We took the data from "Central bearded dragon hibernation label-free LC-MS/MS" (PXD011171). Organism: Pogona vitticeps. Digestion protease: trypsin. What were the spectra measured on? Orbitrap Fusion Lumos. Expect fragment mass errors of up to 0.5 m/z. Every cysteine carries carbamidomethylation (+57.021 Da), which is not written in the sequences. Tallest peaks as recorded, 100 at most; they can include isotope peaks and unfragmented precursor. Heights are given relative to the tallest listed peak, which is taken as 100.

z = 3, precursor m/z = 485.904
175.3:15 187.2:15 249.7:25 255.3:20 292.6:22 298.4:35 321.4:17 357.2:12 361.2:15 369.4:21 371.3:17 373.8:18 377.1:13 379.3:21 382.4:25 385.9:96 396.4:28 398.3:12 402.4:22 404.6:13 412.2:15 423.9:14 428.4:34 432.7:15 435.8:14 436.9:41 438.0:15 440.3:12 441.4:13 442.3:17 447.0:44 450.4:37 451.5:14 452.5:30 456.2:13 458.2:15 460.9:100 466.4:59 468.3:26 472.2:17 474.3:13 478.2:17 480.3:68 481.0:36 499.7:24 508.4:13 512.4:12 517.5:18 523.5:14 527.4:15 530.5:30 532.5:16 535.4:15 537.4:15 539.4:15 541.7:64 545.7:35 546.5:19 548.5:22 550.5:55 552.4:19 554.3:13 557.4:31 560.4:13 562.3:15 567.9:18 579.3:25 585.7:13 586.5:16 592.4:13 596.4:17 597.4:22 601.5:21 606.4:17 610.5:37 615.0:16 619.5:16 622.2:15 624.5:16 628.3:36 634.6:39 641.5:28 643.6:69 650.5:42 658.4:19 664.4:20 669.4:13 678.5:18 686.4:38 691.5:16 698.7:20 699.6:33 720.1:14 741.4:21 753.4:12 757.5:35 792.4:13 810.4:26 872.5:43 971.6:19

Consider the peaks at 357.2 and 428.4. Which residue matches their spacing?
They sit 71.2 apart, and that matches alanine (A) (residue mass 71.0).

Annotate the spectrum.
175.3 [y1], 357.2 [b3], 385.9 [y5^2], 428.4 [b4], 450.4 [y6^2], 480.3 [precursor-H2O^3], 550.5 [y8^2], 557.4 [b5], 567.9 [b9^2], 641.5 [y4 or b10^2], 650.5 [y10^2], 686.4 [b6], 971.6 [b8]

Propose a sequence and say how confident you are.
REAAEEERYFR [99%]